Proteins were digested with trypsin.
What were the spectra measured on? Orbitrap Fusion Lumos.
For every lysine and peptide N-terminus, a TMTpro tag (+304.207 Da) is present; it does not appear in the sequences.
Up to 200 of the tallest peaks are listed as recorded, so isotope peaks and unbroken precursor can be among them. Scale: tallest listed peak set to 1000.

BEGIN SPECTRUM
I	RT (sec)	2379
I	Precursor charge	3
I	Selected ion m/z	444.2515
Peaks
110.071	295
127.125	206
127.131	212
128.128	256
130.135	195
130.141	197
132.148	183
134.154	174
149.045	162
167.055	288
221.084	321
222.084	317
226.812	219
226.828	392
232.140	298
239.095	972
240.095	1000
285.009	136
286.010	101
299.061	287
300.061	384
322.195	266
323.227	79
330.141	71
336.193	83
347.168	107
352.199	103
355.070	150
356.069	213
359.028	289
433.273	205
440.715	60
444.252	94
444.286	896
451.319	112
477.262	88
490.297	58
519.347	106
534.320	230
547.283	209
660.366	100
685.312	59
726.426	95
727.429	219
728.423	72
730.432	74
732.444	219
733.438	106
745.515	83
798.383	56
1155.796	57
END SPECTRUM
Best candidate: QTHISLN[Deamidated]GR
Estimated confidence: 0.99
Modified residues: deamidation on N7 | Calculated monoisotopic mass: 1329.7326 Da | Precursor error: +0.1 ppm | Explained intensity: 28% | Order not fixed by the main ion series: S5-L6, G8-R9
Assigned peaks: y2 232.140, y3 347.168, y5 547.283, y6 660.366, b1 433.273, b2 534.320, b3++ 336.193, y3-NH3 330.141, precursor+++ 444.252, H immonium 110.071, tag reporter 127.125, tag reporter 127.131, tag reporter 128.128, tag reporter 130.135, tag reporter 130.141, tag reporter 132.148, tag reporter 134.154